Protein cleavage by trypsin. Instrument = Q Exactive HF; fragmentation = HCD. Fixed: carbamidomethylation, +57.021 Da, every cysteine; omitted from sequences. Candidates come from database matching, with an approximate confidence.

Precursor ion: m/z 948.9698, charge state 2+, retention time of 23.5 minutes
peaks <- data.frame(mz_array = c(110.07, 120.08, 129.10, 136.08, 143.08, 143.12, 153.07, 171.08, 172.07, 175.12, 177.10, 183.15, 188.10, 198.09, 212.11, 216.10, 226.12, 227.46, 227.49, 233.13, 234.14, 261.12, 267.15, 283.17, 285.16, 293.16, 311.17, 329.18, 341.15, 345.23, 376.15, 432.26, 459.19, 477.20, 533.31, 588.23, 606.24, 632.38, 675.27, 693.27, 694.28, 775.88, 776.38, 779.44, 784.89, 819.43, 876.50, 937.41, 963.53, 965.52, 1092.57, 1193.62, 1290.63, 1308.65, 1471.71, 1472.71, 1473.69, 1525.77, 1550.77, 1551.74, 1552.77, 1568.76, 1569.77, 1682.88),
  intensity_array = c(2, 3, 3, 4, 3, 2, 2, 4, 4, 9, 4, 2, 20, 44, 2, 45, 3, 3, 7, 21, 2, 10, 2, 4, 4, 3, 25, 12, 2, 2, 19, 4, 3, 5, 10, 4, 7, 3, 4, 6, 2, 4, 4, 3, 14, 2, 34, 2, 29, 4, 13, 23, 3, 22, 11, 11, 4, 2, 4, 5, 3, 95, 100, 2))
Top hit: NTIPYDTESPFVTSGIR (99%)
Monoisotopic mass: 1895.9265 Da
Error: -0.8 ppm
Explained intensity: 87%
Cleavages seen: 14 of 16
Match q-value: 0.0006
Order not shown by the fragments: N1-T2, G15-I16
Fragment annotation: 1569.77 = y14 M+1; 1568.76 = y14; 216.10 = b2; 198.09 = b2-18; 876.50 = y8; 963.53 = y9; 311.17 = b3-18; 1193.62 = y11; 1308.65 = y12; 233.13 = PY-28 internal; 188.10 = a2; 376.15 = PYD internal; 784.89 = y14(2+); 1092.57 = y10; 329.18 = b3; 1472.71 = y13 M+1; 1471.71 = y13; 533.31 = y5; 261.12 = PY internal; 175.12 = y1; 606.24 = PYDTE internal; 693.27 = PYDTES internal; 477.20 = PYDT internal; 1551.74 = y14-17; 776.38 = y14-18(2+) M+1; 136.08 = Y immonium; 1550.77 = y14-18; 432.26 = y4; 775.88 = y14-18(2+); 1290.63 = y12-18; 120.08 = F immonium; 632.38 = y6; 779.44 = y7; 345.23 = y3